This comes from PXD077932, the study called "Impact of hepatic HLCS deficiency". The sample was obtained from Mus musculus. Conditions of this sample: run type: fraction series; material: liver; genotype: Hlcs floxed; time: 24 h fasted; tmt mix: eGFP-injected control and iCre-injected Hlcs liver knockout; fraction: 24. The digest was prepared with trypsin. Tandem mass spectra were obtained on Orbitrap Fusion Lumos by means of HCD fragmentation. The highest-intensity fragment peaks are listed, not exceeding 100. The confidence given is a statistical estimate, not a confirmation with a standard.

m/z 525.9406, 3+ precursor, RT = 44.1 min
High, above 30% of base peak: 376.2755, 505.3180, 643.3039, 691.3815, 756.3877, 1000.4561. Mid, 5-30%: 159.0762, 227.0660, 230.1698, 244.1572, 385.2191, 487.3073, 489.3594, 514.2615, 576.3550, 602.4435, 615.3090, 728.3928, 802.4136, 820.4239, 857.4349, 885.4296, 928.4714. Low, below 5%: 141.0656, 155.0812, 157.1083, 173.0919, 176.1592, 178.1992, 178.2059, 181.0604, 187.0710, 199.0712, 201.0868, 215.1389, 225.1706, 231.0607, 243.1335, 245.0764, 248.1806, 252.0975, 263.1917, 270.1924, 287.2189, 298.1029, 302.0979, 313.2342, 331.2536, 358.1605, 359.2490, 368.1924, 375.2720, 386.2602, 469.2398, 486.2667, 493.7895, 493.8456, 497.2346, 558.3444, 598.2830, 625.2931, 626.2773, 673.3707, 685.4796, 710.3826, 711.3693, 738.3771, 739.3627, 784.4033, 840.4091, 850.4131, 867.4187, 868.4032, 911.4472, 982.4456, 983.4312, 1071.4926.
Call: RLDEELEDAEK(tmt) - 99%
PTMs: a TMT 6/10/11-plex tag on K11
Precursor error: +0.6 ppm
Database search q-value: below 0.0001
Taxon: Mus musculus
Peak annotations: 159.0762 = internal DA-CO; 173.0919 = internal AE-CO; 187.0710 = internal DA; 201.0868 = internal AE; 215.1389 = internal EL-CO; 227.0660 = internal DE-H2O; 230.1698 = cleaved tag; 243.1335 = internal EL; 244.1572 = y2-H2O++; 245.0764 = internal DE; 270.1924 = b2; 358.1605 = internal LDE; 359.2490 = y1-NH3; 368.1924 = b3-NH3; 376.2755 = y1; 385.2191 = b3; 486.2667 = a4; 487.3073 = y2-H2O; 497.2346 = b4-NH3; 505.3180 = y2; 514.2615 = b4; 558.3444 = y3-H2O; 576.3550 = y3; 615.3090 = a5; 625.2931 = b5-H2O; 626.2773 = b5-NH3; 643.3039 = b5; 673.3707 = y4-H2O; 691.3815 = y4; 728.3928 = a6; 738.3771 = b6-H2O; 739.3627 = b6-NH3; 756.3877 = b6; 802.4136 = y5-H2O; 820.4239 = y5; 857.4349 = a7; 867.4187 = b7-H2O; 868.4032 = b7-NH3; 885.4296 = b7; 982.4456 = b8-H2O; 983.4312 = b8-NH3; 1000.4561 = b8; 1071.4926 = b9